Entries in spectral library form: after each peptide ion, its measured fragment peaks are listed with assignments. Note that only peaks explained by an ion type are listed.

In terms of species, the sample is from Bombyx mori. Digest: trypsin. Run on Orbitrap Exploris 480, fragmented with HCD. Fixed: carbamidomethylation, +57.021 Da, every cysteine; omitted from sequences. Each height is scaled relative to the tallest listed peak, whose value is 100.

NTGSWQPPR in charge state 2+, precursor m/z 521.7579
158.092	9	y1-NH3
159.093	23	Imm-W
175.120	56	y1
188.104	42	a2
216.099	31	b2
272.171	11	y2
273.121	19	b3
352.199	20	y3-NH3
369.226	91	y3
497.287	30	y4
683.364	32	y5
770.396	28	y6
827.418	100	y7
P(correct): 99%

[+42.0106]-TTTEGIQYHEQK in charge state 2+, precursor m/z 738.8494
227.103	58	b2-H2O
257.161	10	y2-H2O
258.145	15	y2-NH3
275.172	13	y2
282.146	12	int. EGI-H2O
288.120	17	int. TEG
300.157	8	int. EGI
328.151	61	b3-H2O
346.162	16	b3
386.205	19	y3-H2O
389.168	8	int. TTEG
404.216	13	y3
457.193	18	b4-H2O
475.205	10	b4
501.756	8	y8^2+
514.211	9	b5-H2O
532.225	27	b5
541.278	44	y4
558.230	10	int. QYHE
566.279	7	y9^2+
616.801	8	y10^2+
645.311	8	b6
667.327	9	y11^2+
704.338	43	y5
729.852	8	precursor-H2O^2+
814.387	12	y6-H2O
815.374	24	y6-NH3
832.398	45	y6
945.482	18	y7
985.469	13	y8-NH3
1002.503	100	y8
1113.537	16	y9-H2O
1131.547	45	y9
1232.592	26	y10
P(correct): 99%

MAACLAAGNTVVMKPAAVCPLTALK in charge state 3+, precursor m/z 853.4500
203.086	45	b2
246.127	16	a3
260.197	9	y2
274.123	41	b3
303.113	14	int. AAC
331.236	8	y3
344.157	12	int. AGNT
345.159	25	int. ACL
371.173	5	int. CPL
372.190	7	int. GNTV
406.158	8	a4
416.195	16	int. AACL
432.284	8	y4
434.154	13	b4
499.234	6	int. PAAVC
570.825	5	y11^2+
642.413	24	y6
802.456	15	y7
901.527	8	y8
935.524	13	y18^2+
971.045	17	y19^2+
1006.561	28	y20^2+
1063.107	14	y21^2+
1140.647	100	y11
1268.745	17	y12
1399.782	22	y13
1498.858	18	y14
P(correct): 99%

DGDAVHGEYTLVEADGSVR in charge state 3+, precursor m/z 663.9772
158.093	4	y1-NH3
171.114	2	int. AV
173.057	4	b2
175.119	28	y1
185.165	21	int. LV-CO
187.109	2	int. SV
187.144	5	int. TL-CO
201.124	13	int. VE-CO
213.160	17	int. LV
215.139	4	int. TL
226.120	4	int. GSV-H2O
229.119	16	int. VE
244.131	2	int. GSV
257.162	6	y2-NH3
274.189	4	y2
288.083	6	b3
324.130	4	int. HGE
342.205	3	int. LVE
361.222	4	y3
418.242	52	y4
458.188	2	b5
514.209	11	b10-H2O^2+
523.218	7	b10^2+
533.269	33	y5
567.253	3	a6
570.756	3	b11-H2O^2+
587.280	2	y6-NH3
595.248	14	b6
604.307	62	y6
652.270	5	b7
715.344	14	y7-H2O
733.349	100	y7
781.313	21	b8
816.411	7	y15^2+
832.419	45	y8
944.375	20	b9
945.508	6	y9
1027.414	54	b10-H2O
1045.426	29	b10
1140.499	19	b11-H2O
1158.509	21	b11
1257.579	4	b12
P(correct): 99%

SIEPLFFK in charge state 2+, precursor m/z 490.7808
120.081	56	Imm-F
129.102	7	y1-H2O
130.087	4	y1-NH3
147.113	10	y1
173.129	100	a2
201.124	22	b2
233.165	2	int. LF-CO
261.161	2	int. LF
276.170	2	y2-H2O
294.182	17	y2
326.200	1	y5^2+
330.166	1	b3
340.188	2	int. IEP
358.213	7	int. PLF
441.251	18	y3
487.259	3	int. EPLF
505.283	2	int. PLFF
554.333	5	y4
651.389	19	y5
762.421	12	y6-H2O
780.432	8	y6
P(correct): 90%